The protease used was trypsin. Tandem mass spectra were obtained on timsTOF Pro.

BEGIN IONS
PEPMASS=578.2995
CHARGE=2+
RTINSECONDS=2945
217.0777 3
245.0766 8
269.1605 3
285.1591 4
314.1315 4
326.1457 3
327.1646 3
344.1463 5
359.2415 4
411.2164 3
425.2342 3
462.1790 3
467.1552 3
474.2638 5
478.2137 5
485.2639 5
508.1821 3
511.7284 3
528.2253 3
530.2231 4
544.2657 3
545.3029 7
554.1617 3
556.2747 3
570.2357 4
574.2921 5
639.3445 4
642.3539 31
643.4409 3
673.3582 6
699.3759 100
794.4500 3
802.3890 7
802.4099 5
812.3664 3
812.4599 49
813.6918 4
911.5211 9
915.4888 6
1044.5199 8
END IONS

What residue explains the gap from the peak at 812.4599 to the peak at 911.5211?
A residue mass of 99.0684, that of valine (V), matches the observed gap of 99.0612.

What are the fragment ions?
359.2415 → y(3)
474.2638 → y(4)
545.3029 → y(5)
642.3539 → y(6)
699.3759 → y(7)
812.4599 → y(8)
911.5211 → y(9)
245.0766 → b(2)
344.1463 → b(3)
794.4500 → y(8)-H2O
217.0777 → a(2)

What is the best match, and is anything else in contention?
DEVIGPADALR
Probability correct: 99%

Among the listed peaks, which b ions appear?
b2 and b3.